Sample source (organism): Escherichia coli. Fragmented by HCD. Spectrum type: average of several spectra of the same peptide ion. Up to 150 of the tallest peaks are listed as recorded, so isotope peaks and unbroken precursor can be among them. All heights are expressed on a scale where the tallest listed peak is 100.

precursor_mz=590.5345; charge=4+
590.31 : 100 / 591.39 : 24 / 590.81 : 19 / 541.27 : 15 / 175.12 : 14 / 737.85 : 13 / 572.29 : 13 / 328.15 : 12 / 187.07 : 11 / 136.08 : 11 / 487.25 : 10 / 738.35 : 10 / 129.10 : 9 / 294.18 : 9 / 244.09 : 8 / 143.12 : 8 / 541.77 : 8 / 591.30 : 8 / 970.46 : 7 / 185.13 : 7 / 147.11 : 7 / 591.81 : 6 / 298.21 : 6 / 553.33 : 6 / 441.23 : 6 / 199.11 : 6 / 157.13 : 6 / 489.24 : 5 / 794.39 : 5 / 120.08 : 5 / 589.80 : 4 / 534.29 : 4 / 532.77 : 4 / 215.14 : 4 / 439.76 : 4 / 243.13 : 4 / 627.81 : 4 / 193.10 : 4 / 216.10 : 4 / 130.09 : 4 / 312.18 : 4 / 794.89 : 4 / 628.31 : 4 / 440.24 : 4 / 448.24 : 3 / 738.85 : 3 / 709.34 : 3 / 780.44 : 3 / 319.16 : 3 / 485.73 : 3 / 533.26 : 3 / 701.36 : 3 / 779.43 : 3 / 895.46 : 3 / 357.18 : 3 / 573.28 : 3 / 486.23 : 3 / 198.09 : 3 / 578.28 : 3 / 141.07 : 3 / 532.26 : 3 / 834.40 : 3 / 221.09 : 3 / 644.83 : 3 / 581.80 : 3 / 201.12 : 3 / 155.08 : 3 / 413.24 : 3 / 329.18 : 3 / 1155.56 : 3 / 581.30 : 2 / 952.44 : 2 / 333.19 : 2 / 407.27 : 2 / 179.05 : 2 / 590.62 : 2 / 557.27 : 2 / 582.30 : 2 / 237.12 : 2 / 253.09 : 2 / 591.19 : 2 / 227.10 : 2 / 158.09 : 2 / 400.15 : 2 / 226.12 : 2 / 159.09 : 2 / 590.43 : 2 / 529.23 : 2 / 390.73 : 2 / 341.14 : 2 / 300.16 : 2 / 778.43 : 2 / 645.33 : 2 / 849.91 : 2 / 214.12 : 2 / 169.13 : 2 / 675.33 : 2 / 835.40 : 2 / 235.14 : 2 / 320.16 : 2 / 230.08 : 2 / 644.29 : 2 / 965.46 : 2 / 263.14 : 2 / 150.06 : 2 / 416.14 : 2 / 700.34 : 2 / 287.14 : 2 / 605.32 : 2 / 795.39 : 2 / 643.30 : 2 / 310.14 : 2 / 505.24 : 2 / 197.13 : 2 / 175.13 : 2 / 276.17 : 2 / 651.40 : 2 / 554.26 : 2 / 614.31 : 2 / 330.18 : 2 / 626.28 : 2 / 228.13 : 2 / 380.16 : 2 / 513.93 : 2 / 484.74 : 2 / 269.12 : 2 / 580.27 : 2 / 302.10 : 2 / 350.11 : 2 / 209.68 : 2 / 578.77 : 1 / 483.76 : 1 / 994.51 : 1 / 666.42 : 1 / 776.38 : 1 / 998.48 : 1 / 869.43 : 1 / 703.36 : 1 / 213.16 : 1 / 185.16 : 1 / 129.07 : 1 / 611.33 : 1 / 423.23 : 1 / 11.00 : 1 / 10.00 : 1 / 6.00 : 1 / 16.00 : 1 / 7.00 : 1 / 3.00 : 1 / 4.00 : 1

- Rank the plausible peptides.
  DAGIEASQIGYVNAHGTSTPAGDK
Estimated probability: 99%
Next best: none in contention

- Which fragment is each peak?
  y1-H2O+ (129.10), y1-NH3+ (130.09), Y immonium (136.08), y1+ (147.11), b2+ (187.07), a3+ (216.10), internal PAG (226.12), b3+ (244.09), internal ASQ-H2O (269.12), internal ASQ (287.14), internal GIE (300.16), y3+ (319.16), internal GYV (320.16), a4+ (329.18), internal PAGD (341.14), b4+ (357.18), y10++ (485.73), b5+ (486.23), y5+ (487.25), b6+ (557.27), y12++ (578.28), y12++ M+1 (578.77), b7-H2O+ (626.28), y13++ (627.81), y13++ M+1 (628.31), b7+ (644.29), y7+ (675.33), y14-H2O++ (700.34), y14++ (709.34), y15++ (737.85), y15++ M+1 (738.35), y15++ M+2 (738.85), y8+ (776.38), y16++ (794.39), y16++ M+1 (794.89), y16++ M+2 (795.39), b17-NH3++ (834.40), y17-NH3++ (849.91), y10-H2O+ (952.44), y10+ (970.46), y12+ (1155.56)

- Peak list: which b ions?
  b2, b3, b4, b5, b6 and b7.

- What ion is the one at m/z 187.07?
  m/z 187.07 is assigned as b2+, that is, the first 2 residues (DA), charge 1+.